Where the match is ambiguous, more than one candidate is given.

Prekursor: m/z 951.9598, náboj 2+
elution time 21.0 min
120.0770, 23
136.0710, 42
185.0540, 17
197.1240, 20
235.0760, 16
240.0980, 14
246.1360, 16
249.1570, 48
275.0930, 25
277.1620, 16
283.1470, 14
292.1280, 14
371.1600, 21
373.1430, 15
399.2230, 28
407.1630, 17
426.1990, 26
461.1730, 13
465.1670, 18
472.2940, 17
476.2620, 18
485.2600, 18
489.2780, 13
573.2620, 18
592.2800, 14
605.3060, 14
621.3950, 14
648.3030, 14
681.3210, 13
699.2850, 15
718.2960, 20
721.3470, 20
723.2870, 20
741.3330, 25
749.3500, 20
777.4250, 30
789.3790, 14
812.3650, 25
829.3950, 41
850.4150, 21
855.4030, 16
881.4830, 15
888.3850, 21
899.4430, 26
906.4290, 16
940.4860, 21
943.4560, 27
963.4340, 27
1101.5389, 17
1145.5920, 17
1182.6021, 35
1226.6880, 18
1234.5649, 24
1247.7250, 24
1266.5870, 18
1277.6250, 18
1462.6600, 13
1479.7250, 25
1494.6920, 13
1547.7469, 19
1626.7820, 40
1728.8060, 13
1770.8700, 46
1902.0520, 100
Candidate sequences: {"IYFDSDAKIEECKDLN": 0.99}
PTMs: none; Backbone bonds with an ion: 11 of 15; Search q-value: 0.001; Protein: Mucolipin-2 (MCOLN2, Q8IZK6); Protein's organism: Homo sapiens
Annotation:
a2 249.1570
b2 277.1620
FDSD internal 465.1670
y4 489.2780
y5 592.2800
y6 721.3470
b6 741.3330
b7 812.3650
b14²⁺ 829.3950
b8 940.4860
parent-NH3²⁺ 943.4560
y8 963.4340
y10-NH3 1145.5920
b10 1182.6021
y11 1277.6250
y13-NH3 1462.6600
y13 1479.7250
y14 1626.7820
b15 1770.8700

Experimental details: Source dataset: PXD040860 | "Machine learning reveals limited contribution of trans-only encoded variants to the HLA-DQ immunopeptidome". Sample species: Homo sapiens. Sample conditions: run type: fraction series; strain: IHW09075; material: HLA-homozygous B lymphoblastoid cells; medium: RPMI with 15% fetal bovine serum and sodium pyruvate; extract: HLA-DQ-bound peptides (SPVL3 antibody affinity eluate); fraction: RP-HPLC fraction 20. Digestion protocol: none (no protease). Measured on TripleTOF 5600.